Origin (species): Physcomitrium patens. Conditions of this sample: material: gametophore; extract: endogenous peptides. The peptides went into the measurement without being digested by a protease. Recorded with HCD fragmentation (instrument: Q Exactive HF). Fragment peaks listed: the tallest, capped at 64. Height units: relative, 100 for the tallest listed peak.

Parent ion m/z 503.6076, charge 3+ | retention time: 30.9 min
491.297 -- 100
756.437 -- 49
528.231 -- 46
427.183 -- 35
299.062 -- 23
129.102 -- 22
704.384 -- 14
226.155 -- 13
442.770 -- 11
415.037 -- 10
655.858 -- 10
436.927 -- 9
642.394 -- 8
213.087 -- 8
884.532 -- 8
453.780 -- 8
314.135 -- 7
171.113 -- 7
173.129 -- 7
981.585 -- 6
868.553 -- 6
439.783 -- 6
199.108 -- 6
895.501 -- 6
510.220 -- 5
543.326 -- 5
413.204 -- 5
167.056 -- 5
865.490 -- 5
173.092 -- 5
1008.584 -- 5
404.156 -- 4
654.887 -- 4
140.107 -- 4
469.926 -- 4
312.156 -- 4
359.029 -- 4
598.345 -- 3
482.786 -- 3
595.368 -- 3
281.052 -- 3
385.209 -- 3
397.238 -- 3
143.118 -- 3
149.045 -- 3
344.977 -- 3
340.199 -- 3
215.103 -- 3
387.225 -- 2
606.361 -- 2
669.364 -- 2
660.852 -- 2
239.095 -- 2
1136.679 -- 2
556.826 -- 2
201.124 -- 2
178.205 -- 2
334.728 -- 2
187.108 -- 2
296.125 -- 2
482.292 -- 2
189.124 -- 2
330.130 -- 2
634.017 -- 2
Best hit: TPDVDPKNVRPTLG, 0.99
Theoretical neutral mass: 1507.7995 Da
Precursor error: +1.0 ppm
Cleavages seen: 11 of 13
Source protein: Lipoxygenase (LOC112292633, A9U1H4)
Taxon: Physcomitrium patens
Order taken from the database: P11-T12, L13-G14
Marked peaks:
491.297: y9^2+
756.437: y7
528.231: b5
427.183: int(PDVD)
704.384: y13^2+
226.155: int(PK)
442.770: y8^2+
655.858: y12^2+
642.394: y6
213.087: int(PD)
884.532: y8
314.135: b3
171.113: a2
981.585: y9
199.108: b2
510.220: b5-H2O
543.326: y5
413.204: b4
469.926: y13^3+
312.156: int(PDV)
598.345: y11^2+
482.786: y9-NH3^2+
595.368: int(PKNVR)
385.209: a4
340.199: int(PKN)
215.103: int(DV)
387.225: y4
660.852: b12^2+
187.108: int(DV-CO)
296.125: b3-H2O
482.292: y9-H2O^2+
189.124: y2
330.130: int(DVD)